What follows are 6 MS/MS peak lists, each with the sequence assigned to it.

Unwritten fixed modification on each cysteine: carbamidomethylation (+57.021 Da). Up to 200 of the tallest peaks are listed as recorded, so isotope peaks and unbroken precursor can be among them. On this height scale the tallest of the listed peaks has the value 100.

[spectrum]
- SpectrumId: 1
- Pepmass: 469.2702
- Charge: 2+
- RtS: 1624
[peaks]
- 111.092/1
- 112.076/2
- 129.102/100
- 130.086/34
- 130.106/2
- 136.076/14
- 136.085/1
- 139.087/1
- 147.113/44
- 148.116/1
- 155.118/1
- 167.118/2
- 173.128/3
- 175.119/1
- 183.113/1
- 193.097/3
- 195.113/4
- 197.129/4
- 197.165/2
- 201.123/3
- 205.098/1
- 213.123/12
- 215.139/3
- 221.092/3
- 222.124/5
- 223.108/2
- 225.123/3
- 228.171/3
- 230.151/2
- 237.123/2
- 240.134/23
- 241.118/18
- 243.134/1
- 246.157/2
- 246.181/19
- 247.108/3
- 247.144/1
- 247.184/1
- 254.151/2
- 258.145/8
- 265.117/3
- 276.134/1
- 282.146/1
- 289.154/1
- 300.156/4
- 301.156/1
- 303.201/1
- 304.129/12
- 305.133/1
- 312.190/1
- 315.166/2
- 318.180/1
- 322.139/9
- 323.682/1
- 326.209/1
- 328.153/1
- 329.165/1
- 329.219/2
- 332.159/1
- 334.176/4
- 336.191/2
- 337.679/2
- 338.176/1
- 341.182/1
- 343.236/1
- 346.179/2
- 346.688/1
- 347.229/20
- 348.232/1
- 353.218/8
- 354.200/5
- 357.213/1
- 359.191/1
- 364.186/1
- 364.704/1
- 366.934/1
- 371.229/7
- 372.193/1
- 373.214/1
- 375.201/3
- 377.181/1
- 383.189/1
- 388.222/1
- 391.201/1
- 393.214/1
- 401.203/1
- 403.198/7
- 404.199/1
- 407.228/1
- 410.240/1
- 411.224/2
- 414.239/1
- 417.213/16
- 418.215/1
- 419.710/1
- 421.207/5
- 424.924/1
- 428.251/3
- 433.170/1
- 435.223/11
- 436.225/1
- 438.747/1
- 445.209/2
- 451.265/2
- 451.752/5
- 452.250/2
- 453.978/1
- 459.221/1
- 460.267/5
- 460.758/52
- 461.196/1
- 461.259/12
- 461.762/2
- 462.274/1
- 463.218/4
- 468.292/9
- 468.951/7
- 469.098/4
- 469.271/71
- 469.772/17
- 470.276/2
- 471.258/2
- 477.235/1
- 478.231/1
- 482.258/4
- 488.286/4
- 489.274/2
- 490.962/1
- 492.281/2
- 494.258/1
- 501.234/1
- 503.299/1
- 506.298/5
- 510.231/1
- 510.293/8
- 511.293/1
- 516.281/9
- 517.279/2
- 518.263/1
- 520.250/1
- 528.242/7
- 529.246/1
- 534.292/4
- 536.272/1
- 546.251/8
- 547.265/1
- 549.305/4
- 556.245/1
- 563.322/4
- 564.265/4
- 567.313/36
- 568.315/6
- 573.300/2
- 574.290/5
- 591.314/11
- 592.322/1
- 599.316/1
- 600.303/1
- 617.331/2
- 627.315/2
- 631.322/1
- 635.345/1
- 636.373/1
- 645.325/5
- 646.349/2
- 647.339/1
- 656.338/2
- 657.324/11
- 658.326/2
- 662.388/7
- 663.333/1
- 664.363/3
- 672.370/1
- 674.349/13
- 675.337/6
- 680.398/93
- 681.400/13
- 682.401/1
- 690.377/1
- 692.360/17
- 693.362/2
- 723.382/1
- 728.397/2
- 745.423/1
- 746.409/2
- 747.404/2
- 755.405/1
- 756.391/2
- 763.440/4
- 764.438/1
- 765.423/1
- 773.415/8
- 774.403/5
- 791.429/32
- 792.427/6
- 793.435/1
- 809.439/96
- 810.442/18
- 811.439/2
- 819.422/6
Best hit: KELGYTVK [99%]
Mods: none
Theoretical neutral mass: 936.5280 Da
Protein match: Alpha-2-macroglobulin receptor-associated protein (LRPAP1, P30533)
Position in protein: 332-339
Protein's organism: Homo sapiens
Precursor neutral mass: 936.526 Da
Peaks accounted for: 129.102 = y1-H2O, 809.439 = y7, 680.398 = y6, 469.271 = precursor(2+), 460.758 = precursor-NH3(2+), 147.113 = y1, 567.313 = y5, 130.086 = y1-NH3, 791.429 = b7, 240.134 = b2-H2O, 347.229 = y3, 246.181 = y2, 241.118 = b2-NH3, 810.442 = y7 iso1, 469.772 = precursor(2+) iso1, 692.360 = b6, 136.076 = immonium Y, 681.400 = y6 iso1, 674.349 = b6-H2O, 304.129 = int. GYT-H2O, 461.259 = precursor-NH3(2+) iso1, 591.314 = b5, 435.223 = int. LGYT, 322.139 = int. GYT, 258.145 = b2, 353.218 = b3-H2O, 773.415 = b7-H2O, 510.293 = y4, 662.388 = y6-H2O, 371.229 = b3, 792.427 = b7 iso1, 675.337 = b6-NH3, 568.315 = y5 iso1, 460.267 = precursor-H2O(2+), 354.200 = b3-NH3, 421.207 = int. GYTV, 574.290 = b5-NH3, 774.403 = b7-NH3, 549.305 = y5-H2O, 300.156 = int. ELG, 763.440 = a7, 563.322 = a5, 334.176 = int. LGY, 463.218 = int. ELGY, 228.171 = y2-H2O, 265.117 = int. YT, 173.128 = int. TV-CO, 215.139 = int. EL-CO, 193.097 = int. GY-CO, 225.123 = int. EL-H2O, 201.123 = int. TV, 664.363 = a6, 428.251 = b4, 221.092 = int. GY, 247.108 = int. YT-H2O, 811.439 = y7 iso2, 329.219 = y3-H2O, 693.362 = b6 iso1, 230.151 = a2, 346.179 = int. YTV-H2O, 573.300 = b5-H2O, 411.224 = b4-NH3, 130.106 = y1-H2O iso1, 470.276 = precursor(2+) iso2, 461.762 = precursor-NH3(2+) iso2, 492.281 = y4-H2O, 337.679 = b6-H2O(2+), 237.123 = int. YT-CO, 343.236 = a3, 682.401 = y6 iso2, 348.232 = y3 iso1, 764.438 = a7 iso1, 436.225 = int. LGYT iso1, 183.113 = int. TV-H2O, 793.435 = b7 iso2, 243.134 = int. EL, 247.184 = y2 iso1, 346.688 = b6(2+), 301.156 = int. ELG iso1, 364.186 = int. YTV, 305.133 = int. GYT-H2O iso1, 592.322 = b5 iso1, 511.293 = y4 iso1, 148.116 = y1 iso1, 410.240 = b4-H2O, 282.146 = int. ELG-H2O

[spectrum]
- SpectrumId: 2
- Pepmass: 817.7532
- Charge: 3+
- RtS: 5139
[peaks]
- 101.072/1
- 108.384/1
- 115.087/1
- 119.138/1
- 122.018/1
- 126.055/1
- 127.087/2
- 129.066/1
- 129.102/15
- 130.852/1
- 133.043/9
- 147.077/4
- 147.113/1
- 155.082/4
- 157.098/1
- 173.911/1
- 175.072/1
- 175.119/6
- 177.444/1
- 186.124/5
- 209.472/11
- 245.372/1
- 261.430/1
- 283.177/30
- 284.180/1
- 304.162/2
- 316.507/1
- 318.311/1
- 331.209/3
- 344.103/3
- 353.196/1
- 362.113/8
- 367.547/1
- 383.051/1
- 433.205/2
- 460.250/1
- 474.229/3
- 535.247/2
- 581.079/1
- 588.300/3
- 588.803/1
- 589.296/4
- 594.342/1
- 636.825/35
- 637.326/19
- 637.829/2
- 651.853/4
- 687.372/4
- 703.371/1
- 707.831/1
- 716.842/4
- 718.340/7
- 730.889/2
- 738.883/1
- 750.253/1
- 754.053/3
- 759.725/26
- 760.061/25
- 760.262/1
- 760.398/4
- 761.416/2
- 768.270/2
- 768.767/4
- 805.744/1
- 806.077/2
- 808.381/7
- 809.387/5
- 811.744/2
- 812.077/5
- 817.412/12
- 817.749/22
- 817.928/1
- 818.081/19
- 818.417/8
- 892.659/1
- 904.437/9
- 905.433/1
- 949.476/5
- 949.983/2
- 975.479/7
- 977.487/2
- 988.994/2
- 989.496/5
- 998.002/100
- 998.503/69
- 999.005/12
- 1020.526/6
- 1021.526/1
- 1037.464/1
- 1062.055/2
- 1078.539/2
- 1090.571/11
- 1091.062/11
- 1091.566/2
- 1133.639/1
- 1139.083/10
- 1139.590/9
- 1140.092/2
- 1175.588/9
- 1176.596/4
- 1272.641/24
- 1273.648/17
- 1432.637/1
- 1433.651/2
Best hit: SSPGKPPRLVGGPMDASVEEEGVR [99%]
Mods: none
Theoretical neutral mass: 2450.2224 Da
Protein match: Cystatin-C (CST3, P01034)
Position in protein: 27-50
Protein's organism: Homo sapiens
Precursor neutral mass: 2450.238 Da
Peaks accounted for: 998.002 = y19(2+), 998.503 = y19(2+) iso1, 283.177 = int. PGK, 759.725 = y22(3+), 760.061 = y22(3+) iso1, 817.749 = precursor(3+), 818.081 = precursor(3+) iso1, 129.102 = int. VG-CO, 999.005 = y19(2+) iso2, 1090.571 = y21(2+), 1139.083 = b23(2+), 1139.590 = b23(2+) iso1, 904.437 = y8, 818.417 = precursor(3+) iso2, 975.479 = y9, 718.340 = y6, 175.119 = y1, 186.124 = int. GK, 949.476 = y18(2+), 989.496 = y19-NH3(2+), 812.077 = precursor-NH3(3+), 589.296 = y5, 760.398 = y22(3+) iso2, 155.082 = int. PG, 147.077 = a2, 331.209 = y3, 1062.055 = y20(2+), 811.744 = precursor-H2O(3+), 127.087 = int. PG-CO, 1140.092 = b23(2+) iso2, 949.983 = y18(2+) iso1, 988.994 = y19-H2O(2+), 1433.651 = y14 iso1, 460.250 = y4, 1432.637 = y14, 175.072 = b2, 905.433 = y8 iso1, 1133.639 = b12, 738.883 = b15(2+), 157.098 = int. VG, 284.180 = int. PGK iso1

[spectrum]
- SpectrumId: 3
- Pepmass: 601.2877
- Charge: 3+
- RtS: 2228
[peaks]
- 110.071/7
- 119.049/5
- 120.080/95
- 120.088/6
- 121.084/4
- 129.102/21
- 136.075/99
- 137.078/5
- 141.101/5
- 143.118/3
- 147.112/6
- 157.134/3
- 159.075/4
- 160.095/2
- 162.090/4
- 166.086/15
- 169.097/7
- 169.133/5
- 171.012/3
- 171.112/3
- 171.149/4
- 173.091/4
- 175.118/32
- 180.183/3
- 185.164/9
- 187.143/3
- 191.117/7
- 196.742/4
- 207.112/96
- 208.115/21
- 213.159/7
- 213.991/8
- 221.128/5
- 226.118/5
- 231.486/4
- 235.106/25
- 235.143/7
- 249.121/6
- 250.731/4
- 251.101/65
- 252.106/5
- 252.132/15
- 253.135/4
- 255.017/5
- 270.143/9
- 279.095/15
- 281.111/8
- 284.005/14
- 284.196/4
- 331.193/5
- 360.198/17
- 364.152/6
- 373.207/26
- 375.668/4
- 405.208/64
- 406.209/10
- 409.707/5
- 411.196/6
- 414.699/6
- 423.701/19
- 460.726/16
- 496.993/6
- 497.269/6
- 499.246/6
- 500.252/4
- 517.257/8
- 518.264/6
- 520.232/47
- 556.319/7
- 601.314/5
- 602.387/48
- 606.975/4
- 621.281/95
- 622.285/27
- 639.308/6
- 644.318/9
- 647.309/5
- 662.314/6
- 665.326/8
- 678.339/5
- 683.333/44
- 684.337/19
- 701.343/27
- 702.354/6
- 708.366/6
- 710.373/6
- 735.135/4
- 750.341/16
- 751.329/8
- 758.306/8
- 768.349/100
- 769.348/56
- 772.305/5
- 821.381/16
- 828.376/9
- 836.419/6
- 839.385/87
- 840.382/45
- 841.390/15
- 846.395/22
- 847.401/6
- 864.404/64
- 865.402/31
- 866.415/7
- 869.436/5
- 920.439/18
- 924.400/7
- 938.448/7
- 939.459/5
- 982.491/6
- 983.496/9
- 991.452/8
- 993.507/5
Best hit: [Carbamyl]-NRTTPSYVAFTDTER at M+1 [90%]
Mods: carbamylation on the N-terminus
Theoretical neutral mass: 1799.8438 Da
Precursor neutral mass: 1800.841 Da (M+1 peak)
Peaks accounted for: 768.349 = y6, 136.075 = immonium Y, 621.281 = y5, 120.080 = immonium F, 839.385 = y7, 251.101 = int. SY, 405.208 = y3, 769.348 = y6 iso1, 520.232 = y4, 840.382 = y7 iso1, 175.118 = y1, 622.285 = y5 iso1, 920.439 = y8-H2O, 460.726 = y8-H2O(2+), 750.341 = y6-H2O, 821.381 = y7-H2O, 841.390 = y7 iso2, 406.209 = y3 iso1, 665.326 = int. PSYVAF, 751.329 = y6-NH3, 517.257 = b9(2+), 938.448 = y8, 249.121 = int. FT, 364.152 = int. FTD, 411.196 = y7-H2O(2+), 939.459 = y8 iso1, 221.128 = int. FT-CO, 137.078 = immonium Y iso1, 252.106 = int. SY iso1, 121.084 = immonium F iso1, 143.118 = int. VA-CO, 171.112 = int. VA

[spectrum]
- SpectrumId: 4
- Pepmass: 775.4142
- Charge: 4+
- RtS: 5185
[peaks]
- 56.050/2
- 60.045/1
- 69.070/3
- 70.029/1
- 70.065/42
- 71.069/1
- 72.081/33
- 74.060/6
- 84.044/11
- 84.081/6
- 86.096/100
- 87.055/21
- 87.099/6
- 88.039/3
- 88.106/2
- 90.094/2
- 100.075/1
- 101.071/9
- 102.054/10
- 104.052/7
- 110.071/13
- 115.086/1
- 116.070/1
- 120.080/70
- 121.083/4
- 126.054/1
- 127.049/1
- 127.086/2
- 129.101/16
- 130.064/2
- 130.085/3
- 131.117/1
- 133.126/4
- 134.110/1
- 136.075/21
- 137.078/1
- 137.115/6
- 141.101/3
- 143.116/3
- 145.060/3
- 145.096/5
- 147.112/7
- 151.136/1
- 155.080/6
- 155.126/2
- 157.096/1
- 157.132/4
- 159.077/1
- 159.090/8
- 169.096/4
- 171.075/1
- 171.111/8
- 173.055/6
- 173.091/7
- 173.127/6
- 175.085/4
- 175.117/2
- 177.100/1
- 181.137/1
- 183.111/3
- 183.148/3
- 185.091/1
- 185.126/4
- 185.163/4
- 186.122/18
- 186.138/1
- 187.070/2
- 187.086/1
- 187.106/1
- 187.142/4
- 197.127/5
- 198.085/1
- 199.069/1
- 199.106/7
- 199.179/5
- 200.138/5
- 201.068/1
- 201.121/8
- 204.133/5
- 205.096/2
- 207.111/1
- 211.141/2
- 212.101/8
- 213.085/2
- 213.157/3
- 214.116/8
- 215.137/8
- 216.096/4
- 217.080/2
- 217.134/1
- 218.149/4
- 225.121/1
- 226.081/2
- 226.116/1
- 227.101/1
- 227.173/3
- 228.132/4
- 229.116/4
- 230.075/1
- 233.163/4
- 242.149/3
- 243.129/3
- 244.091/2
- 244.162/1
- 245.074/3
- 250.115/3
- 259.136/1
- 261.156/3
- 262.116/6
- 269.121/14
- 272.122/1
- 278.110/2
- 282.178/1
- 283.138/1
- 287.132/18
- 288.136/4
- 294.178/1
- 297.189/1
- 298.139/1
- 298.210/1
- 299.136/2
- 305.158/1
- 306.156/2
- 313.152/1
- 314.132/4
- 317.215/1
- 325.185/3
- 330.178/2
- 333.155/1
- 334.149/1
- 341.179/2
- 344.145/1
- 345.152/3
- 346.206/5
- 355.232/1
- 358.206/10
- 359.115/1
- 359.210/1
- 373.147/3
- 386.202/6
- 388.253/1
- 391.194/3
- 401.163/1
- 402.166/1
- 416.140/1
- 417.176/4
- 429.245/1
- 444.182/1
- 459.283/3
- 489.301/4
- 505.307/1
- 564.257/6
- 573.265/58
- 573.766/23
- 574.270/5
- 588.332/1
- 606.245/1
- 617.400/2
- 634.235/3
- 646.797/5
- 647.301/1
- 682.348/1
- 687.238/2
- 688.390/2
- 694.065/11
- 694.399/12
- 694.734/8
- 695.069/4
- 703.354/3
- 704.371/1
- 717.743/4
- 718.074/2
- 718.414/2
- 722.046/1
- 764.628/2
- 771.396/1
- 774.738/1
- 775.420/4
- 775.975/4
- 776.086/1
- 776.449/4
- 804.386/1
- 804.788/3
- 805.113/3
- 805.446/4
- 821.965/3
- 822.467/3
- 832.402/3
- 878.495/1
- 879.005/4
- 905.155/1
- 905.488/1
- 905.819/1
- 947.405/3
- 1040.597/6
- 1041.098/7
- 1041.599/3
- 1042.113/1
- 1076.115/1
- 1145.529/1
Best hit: ATNVGDEGGFAPNILENKEGLELLKTAIGK [90%]
Mods: none
Theoretical neutral mass: 3097.6295 Da
Protein match: Alpha-enolase (ENO1, P06733)
Position in protein: 204-233
Protein's organism: Homo sapiens
Precursor neutral mass: 3097.628 Da
Peaks accounted for: 86.096 = immonium L/I, 120.080 = immonium F, 70.065 = immonium P, 72.081 = immonium V, 87.055 = immonium N, 186.122 = y2-H2O, 287.132 = b3, 129.101 = y1-H2O, 269.121 = b3-H2O, 694.399 = y19(3+) iso1, 694.065 = y19(3+), 84.044 = immonium E-H2O, 358.206 = a4, 102.054 = immonium E, 171.111 = int. GL, 214.116 = int. NV, 694.734 = y19(3+) iso2, 212.101 = int. PN, 1041.098 = y19(2+) iso1, 147.112 = y1, 173.091 = b2, 262.116 = int. GGF, 386.202 = b4, 84.081 = immonium K-NH3, 74.060 = y1(2+), 173.055 = int. GD, 155.080 = b2-H2O, 87.099 = immonium L/I iso1, 1040.597 = y19(2+), 204.133 = y2, 199.179 = int. IL-CO, 145.096 = a2, 200.138 = int. NI-CO, 169.096 = int. AP, 695.069 = y19(3+) iso3, 216.096 = int. TN, 121.083 = immonium F iso1, 185.126 = int. AI, 489.301 = y5, 228.132 = int. NI, 157.132 = int. AI-CO, 717.743 = y20(3+), 288.136 = b3 iso1, 245.074 = int. DE, 143.116 = int. GL-CO, 227.173 = int. IL, 1041.599 = y19(2+) iso2, 804.788 = y23(3+), 130.085 = y1-NH3, 88.039 = immonium D, 145.060 = int. GD-CO, 141.101 = int. AP-CO, 821.965 = y15(2+), 242.149 = int. AIG, 822.467 = y15(2+) iso1, 325.185 = int. PNI, 718.414 = y20(3+) iso2, 205.096 = int. GF, 226.081 = int. EN-H2O, 187.070 = int. EG, 244.091 = int. EN, 718.074 = y20(3+) iso1, 217.080 = int. DE-CO, 617.400 = y6, 1076.115 = y20(2+), 177.100 = int. GF-CO, 187.106 = y2-NH3, 333.155 = int. GGFA, 317.215 = y3, 71.069 = immonium P iso1, 283.138 = int. APN, 272.122 = int. VGD, 159.077 = int. EG-CO, 905.155 = y26(3+), 157.096 = int. VG, 878.495 = y16(2+), 388.253 = y4, 905.488 = y26(3+) iso1, 198.085 = int. TN-H2O, 401.163 = int. VGDE, 505.307 = y14(3+), 359.115 = int. GDEG, 259.136 = a3, 905.819 = y26(3+) iso2, 359.210 = a4 iso1, 244.162 = y7(3+)

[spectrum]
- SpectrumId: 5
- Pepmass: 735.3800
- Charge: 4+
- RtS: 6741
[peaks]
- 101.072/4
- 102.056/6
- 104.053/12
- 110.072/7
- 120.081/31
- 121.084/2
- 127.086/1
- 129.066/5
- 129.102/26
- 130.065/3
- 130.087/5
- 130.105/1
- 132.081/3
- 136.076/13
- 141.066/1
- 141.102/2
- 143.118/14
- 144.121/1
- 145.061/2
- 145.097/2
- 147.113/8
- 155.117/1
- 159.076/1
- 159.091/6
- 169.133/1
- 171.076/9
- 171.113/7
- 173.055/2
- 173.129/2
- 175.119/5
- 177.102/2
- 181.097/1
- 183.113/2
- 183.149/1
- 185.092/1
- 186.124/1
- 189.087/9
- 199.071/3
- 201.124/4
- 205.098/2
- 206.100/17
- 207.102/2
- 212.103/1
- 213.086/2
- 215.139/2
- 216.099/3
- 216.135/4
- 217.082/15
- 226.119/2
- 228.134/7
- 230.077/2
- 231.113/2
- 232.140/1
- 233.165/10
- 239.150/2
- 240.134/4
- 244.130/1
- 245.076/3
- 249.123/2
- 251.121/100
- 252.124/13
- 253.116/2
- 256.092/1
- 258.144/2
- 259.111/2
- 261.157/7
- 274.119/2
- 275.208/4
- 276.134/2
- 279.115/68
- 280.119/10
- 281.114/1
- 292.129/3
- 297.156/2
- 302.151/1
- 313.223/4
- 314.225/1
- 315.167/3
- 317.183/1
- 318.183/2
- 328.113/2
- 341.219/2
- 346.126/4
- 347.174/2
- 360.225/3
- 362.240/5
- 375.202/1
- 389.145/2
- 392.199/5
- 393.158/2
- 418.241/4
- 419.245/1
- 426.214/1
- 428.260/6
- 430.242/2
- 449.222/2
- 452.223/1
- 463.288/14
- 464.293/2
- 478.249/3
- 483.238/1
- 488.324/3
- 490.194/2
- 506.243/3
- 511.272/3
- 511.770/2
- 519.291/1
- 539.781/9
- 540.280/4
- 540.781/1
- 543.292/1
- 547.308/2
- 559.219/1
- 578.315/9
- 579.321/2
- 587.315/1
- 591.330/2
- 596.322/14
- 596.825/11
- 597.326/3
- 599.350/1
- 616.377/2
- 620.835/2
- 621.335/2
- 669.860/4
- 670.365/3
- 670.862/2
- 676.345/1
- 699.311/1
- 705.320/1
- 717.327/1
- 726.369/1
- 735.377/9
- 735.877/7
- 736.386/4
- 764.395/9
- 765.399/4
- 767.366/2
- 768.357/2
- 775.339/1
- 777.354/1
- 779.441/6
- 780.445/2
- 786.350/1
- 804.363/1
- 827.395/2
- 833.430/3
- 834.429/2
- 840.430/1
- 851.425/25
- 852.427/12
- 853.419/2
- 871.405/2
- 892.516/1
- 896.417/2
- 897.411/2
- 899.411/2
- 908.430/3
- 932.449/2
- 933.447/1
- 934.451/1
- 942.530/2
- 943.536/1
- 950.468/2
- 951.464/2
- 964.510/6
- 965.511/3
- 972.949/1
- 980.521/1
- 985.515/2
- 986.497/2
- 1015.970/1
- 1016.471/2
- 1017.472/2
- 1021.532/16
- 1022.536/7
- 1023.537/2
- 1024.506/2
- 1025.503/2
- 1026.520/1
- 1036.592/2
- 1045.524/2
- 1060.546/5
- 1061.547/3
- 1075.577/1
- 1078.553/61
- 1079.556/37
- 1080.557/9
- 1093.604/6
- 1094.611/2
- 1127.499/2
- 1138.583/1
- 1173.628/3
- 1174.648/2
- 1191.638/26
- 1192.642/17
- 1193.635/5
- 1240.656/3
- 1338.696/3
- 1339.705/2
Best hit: [Acetyl]-KINASKNQQDDGKMFIGGLSWDTSKK [90%]
Mods: acetylation on the N-terminus
Theoretical neutral mass: 2937.4655 Da
Protein match: Heterogeneous nuclear ribonucleoprotein D-like (HNRNPDL, O14979)
Position in protein: 137-162
Protein's organism: Homo sapiens
Precursor neutral mass: 2937.491 Da
Peaks accounted for: 1078.553 = y10, 1079.556 = y10 iso1, 120.081 = immonium F, 129.102 = y1-H2O, 1191.638 = y11, 851.425 = y7, 1192.642 = y11 iso1, 1021.532 = y9, 143.118 = a1, 463.288 = y4, 596.322 = y11(2+), 104.053 = immonium M, 852.427 = y7 iso1, 596.825 = y11(2+) iso1, 764.395 = y6, 1080.557 = y10 iso2, 578.315 = y5, 735.377 = precursor(4+), 539.781 = y10(2+), 147.113 = y1, 1022.536 = y9 iso1, 228.134 = int. IGG, 171.113 = b1, 964.510 = y8, 159.091 = immonium W, 130.087 = y1-NH3, 392.199 = int. MFI, 362.240 = y3, 1193.635 = y11 iso2, 1060.546 = y10-H2O, 540.280 = y10(2+) iso1, 669.860 = y12(2+), 275.208 = y2, 765.399 = y6 iso1, 101.072 = immonium Q, 240.134 = int. GLS-H2O, 670.365 = y12(2+) iso1, 315.167 = int. GGLS, 511.272 = y9(2+), 597.326 = y11(2+) iso2, 965.511 = y8 iso1, 1061.547 = y10-H2O iso1, 1338.696 = y12, 1173.628 = y11-H2O, 1339.705 = y12 iso1, 389.145 = int. SWD, 1023.537 = y9 iso2, 579.321 = y5 iso1, 449.222 = int. MFIG, 318.183 = int. FIG, 464.293 = y4 iso1, 950.468 = b17-H2O(2+), 121.084 = immonium F iso1, 258.144 = int. GLS, 490.194 = int. SWDT, 341.219 = int. IGGL, 511.770 = y9(2+) iso1, 670.862 = y12(2+) iso2, 317.183 = int. TSK, 934.451 = y17-NH3(2+), 375.202 = int. FIGG, 540.781 = y10(2+) iso2, 587.315 = y11-H2O(2+), 130.105 = y1-H2O iso1, 144.121 = a1 iso1, 726.369 = b13-H2O(2+), 426.214 = y7(2+)

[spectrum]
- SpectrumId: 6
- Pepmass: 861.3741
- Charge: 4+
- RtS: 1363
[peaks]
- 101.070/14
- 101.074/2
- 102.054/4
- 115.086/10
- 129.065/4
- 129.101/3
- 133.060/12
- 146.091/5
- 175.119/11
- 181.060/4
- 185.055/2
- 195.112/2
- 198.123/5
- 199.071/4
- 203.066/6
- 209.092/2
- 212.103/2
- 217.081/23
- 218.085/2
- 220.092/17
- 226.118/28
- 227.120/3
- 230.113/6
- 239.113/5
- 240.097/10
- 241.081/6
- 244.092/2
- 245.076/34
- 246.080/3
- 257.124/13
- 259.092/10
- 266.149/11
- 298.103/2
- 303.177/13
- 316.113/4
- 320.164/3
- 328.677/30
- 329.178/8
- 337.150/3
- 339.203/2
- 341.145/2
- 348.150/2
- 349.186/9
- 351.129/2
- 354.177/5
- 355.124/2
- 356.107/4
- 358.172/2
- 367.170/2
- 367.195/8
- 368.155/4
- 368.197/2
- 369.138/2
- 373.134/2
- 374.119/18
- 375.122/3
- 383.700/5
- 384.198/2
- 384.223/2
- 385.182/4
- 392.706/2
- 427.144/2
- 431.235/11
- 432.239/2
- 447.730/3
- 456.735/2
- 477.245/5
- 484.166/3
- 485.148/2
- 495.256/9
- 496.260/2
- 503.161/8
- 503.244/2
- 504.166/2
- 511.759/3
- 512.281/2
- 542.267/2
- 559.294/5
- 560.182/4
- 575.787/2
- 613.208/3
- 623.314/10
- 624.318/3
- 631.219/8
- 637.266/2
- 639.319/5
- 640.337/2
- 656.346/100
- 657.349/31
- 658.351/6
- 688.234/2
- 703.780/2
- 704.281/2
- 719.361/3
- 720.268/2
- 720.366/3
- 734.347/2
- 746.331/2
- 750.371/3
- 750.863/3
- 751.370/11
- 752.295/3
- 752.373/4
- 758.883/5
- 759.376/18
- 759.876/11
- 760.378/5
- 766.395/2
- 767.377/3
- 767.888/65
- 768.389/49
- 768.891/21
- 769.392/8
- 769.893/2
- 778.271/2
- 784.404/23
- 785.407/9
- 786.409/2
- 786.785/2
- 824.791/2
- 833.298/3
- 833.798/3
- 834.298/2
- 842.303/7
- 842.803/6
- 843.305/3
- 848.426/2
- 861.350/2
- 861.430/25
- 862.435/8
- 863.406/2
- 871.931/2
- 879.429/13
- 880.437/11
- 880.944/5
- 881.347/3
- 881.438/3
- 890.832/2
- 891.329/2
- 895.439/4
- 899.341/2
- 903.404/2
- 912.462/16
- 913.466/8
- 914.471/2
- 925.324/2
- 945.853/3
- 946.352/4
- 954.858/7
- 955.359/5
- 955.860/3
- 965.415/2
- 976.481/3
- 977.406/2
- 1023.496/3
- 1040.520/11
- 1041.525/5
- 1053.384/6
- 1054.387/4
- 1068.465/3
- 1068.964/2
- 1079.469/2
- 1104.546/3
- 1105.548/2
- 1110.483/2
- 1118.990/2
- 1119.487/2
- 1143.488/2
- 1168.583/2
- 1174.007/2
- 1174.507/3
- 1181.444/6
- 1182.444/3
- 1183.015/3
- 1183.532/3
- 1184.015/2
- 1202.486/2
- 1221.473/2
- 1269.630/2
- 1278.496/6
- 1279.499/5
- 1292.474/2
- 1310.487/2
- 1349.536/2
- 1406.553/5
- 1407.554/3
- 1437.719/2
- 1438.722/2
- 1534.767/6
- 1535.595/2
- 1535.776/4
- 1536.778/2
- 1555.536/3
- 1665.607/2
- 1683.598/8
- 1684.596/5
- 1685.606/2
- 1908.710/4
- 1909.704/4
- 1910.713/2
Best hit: DEEEGAGDEN[Deamidated]GHGEQQPQPPATQQQQPQQQR [85%] or DEEEGAGDENGHGEQ[Deamidated]QPQPPATQQQQPQQQR [10%]
These differ only in where the modification sits.
Mods: deamidation on N10
Theoretical neutral mass: 3441.4690 Da
Protein match: Heterogeneous nuclear ribonucleoprotein U (HNRNPU, Q00839)
Position in protein: 147-177
Protein's organism: Homo sapiens
Precursor neutral mass: 3441.467 Da
Peaks accounted for for the leading candidate: 656.346 = y5, 767.888 = y13(2+), 768.389 = y13(2+) iso1, 245.076 = b2, 657.349 = y5 iso1, 328.677 = y5(2+), 226.118 = int. QP, 217.081 = a2, 784.404 = y6, 768.891 = y13(2+) iso2, 759.376 = y13-NH3(2+), 374.119 = b3, 912.462 = y7, 101.070 = immonium Q, 257.124 = int. QQ, 303.177 = y2, 759.876 = y13-NH3(2+) iso1, 431.235 = y3, 175.119 = y1, 1040.520 = y8, 266.149 = int. PPA, 623.314 = int. PPATQQ, 259.092 = int. EE, 495.256 = int. PPATQ, 785.407 = y6 iso1, 329.178 = y5(2+) iso1, 1683.598 = b16, 367.195 = int. PPAT, 503.161 = b4, 769.392 = y13(2+) iso3, 631.219 = b6, 913.466 = y7 iso1, 842.303 = b16(2+), 954.858 = b18(2+), 842.803 = b16(2+) iso1, 230.113 = int. TQ, 658.351 = y5 iso2, 241.081 = int. EE-H2O, 1534.767 = y13, 760.378 = y13-NH3(2+) iso2, 1684.596 = b16 iso1, 559.294 = y4, 354.177 = int. QQP, 639.319 = y5-NH3, 955.359 = b18(2+) iso1, 1041.525 = y8 iso1, 198.123 = int. QP-CO, 758.883 = y13-H2O(2+), 895.439 = y7-NH3, 316.113 = int. EEG, 946.352 = b18-NH3(2+), 129.065 = int. GA, 385.182 = int. QQQ, 102.054 = immonium E, 1535.776 = y13 iso1, 356.107 = b3-H2O, 560.182 = b5, 1908.710 = b18, 1909.704 = b18 iso1, 767.377 = y6-NH3, 246.080 = b2 iso1, 320.164 = y5-NH3(2+), 843.305 = b16(2+) iso2, 613.208 = b6-H2O, 624.318 = int. PPATQQ iso1, 1555.536 = b15, 955.860 = b18(2+) iso2, 1023.496 = y8-NH3, 833.298 = b16-H2O(2+), 833.798 = b16-H2O(2+) iso1, 719.361 = y12(2+), 375.122 = b3 iso1, 945.853 = b18-H2O(2+), 227.120 = int. QP iso1, 1437.719 = y12, 778.271 = b15(2+), 373.134 = int. AGDE, 834.298 = b16-H2O(2+) iso2, 1438.722 = y12 iso1, 1269.630 = y10, 485.148 = b4-H2O, 1685.606 = b16 iso2, 786.409 = y6 iso2, 298.103 = int. EEG-H2O, 432.239 = y3 iso1, 195.112 = int. PP, 890.832 = b17(2+), 392.706 = y6(2+), 496.260 = int. PPATQ iso1, 212.103 = int. TQ-H2O, 914.471 = y7 iso2, 368.197 = int. PPAT iso1, 1910.713 = b18 iso2, 504.166 = b4 iso1, 358.172 = int. TQQ, 218.085 = a2 iso1, 456.735 = y7(2+), 688.234 = b7, 1168.583 = y9, 1536.778 = y13 iso2, 244.092 = int. AGD, 871.931 = y15-NH3(2+), 891.329 = b17(2+) iso1, 542.267 = y4-NH3

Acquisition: This sample is of Homo sapiens origin. Tandem mass spectra were obtained by HCD.